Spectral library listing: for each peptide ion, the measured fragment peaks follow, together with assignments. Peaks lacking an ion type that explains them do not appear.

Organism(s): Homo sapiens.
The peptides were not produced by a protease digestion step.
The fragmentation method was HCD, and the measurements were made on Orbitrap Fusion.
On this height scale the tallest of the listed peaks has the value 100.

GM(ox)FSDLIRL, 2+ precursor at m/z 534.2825
86.0968	100	Imm-L/I
120.0815	32	Imm-F
132.1027	23	y1
141.0667	13	b2-CH4SO
205.0657	39	b2
288.2054	19	y2
350.1376	7	internal FSD
352.1356	7	b3
401.2906	15	y3
468.7396	13	b8++
502.2861	16	prec-CH4SO++
514.3755	16	y4
525.2861	12	prec-H2O++
629.4037	17	y5
716.4368	39	y6
780.3644	8	b7
863.5058	89	y7
Chance of being right: 0.99

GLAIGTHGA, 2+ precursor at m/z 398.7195
86.0964	75	Imm-L/I
110.0712	48	Imm-H
143.1179	100	a2
157.1336	20	internal LA-CO
167.0928	3	internal HG-CO
171.1129	57	b2
185.1286	8	internal LA
195.0878	9	internal HG
211.1191	1	internal TH-CO
239.1140	5	internal TH
242.1501	29	b3
278.1249	3	internal GTH-H2O
278.1483	2	y6++
284.1356	25	y3
296.1356	7	internal GTH
313.6668	9	y7++
327.2393	6	a4
353.1567	2	internal GTHG
355.2337	4	b4
385.1829	5	y4
389.7142	7	prec-H2O++
409.2201	2	internal IGTH
424.1943	3	y5-H2O
442.2046	52	y5
537.2778	3	y6-H2O
555.2888	33	y6
608.3160	2	y7-H2O
626.3256	54	y7
Chance of being right: 0.99

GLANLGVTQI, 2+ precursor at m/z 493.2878
84.0443	15	Imm-Q-NH3
86.0963	100	Imm-L/I
101.0708	13	Imm-Q
132.1019	43	y1
143.1179	41	a2
157.1336	4	internal LA-CO
171.1129	24	b2
185.1285	4	internal LA
186.0874	10	internal AN
200.1395	5	internal NL-CO
212.1032	5	internal TQ-H2O
228.1344	9	internal NL
230.1138	22	internal TQ
242.1502	23	b3
243.1342	16	y2-NH3
260.1607	11	y2
285.1560	6	internal NLG
299.1721	4	internal LAN
339.1665	10	b4-NH3
344.1818	10	y3-NH3
356.1933	12	b4
361.2085	29	y3
386.2038	4	internal GVTQ
441.2825	4	a5
452.2506	12	b5-NH3
469.2773	16	b5
484.7753	7	prec-NH3++
499.2879	4	y5-H2O
509.2723	5	b6-NH3
517.2988	15	y5
607.3566	4	b7-H2O
608.3416	21	b7-NH3
625.3675	18	b7
630.3827	10	y6
709.3942	4	b8-NH3
726.4153	6	b8
744.4258	5	y7
836.4595	5	b9-H2O
837.4479	10	b9-NH3
854.4722	17	b9
Chance of being right: 0.99